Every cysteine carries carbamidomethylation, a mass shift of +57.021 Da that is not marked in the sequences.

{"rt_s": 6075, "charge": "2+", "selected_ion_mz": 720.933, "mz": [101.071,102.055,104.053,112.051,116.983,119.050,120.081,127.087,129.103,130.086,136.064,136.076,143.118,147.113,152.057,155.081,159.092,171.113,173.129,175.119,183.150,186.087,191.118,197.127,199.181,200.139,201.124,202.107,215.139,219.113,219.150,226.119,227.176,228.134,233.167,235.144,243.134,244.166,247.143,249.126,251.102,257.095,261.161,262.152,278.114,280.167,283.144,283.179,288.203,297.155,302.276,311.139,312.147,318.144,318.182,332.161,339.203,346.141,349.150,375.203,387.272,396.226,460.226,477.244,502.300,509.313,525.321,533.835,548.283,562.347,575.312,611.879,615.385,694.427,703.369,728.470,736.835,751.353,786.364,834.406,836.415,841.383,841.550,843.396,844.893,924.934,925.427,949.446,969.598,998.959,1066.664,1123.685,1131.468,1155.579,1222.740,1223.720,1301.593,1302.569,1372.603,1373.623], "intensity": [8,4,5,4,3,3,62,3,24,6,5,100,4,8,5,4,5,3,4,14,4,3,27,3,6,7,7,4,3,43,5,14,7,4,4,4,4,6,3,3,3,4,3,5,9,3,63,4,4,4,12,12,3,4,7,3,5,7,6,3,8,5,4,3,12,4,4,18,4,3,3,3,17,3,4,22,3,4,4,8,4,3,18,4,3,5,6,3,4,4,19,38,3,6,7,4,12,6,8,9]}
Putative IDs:
  AFVGPQLLLDVLR	0.99
Mods: none | Molecular formula: C68H113N17O17 | Calculated mass: 1439.8500 Da | Bonds covered: 10 of 12 | From protein: BEACH domain-containing protein (Esi_0155_0003, D8LFY8) | Location: 170-182 | Species: Ectocarpus siliculosus | Precursor neutral mass: 1439.851 Da
Peak assignments:
| m/z | ion |
|---|---|
| 101.071 | immonium Q |
| 120.081 | immonium F |
| 175.119 | y1 |
| 191.118 | a2 |
| 219.113 | b2 |
| 288.203 | y2 |
| 318.182 | b3 |
| 339.203 | internal PQL |
| 375.203 | b4 |
| 387.272 | y3 |
| 396.226 | internal GPQL |
| 502.300 | y4 |
| 525.321 | y9-NH3²⁺ |
| 533.835 | y9²⁺ |
| 562.347 | y10²⁺ |
| 611.879 | y11²⁺ |
| 615.385 | y5 |
| 728.470 | y6 |
| 841.550 | y7 |
| 1066.664 | y9 |
| 1123.685 | y10 |

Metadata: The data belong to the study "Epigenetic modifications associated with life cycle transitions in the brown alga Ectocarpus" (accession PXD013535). Biological source: Ectocarpus siliculosus. Recorded for this sample: strain: Ec32; material: histones from isolated nuclei; extract: acid-extracted histones, SDS-PAGE gel band, protease digest. The peptides result from digestion with trypsin. The mass spectrometer used was Q Exactive HF-X, with HCD as the fragmentation method.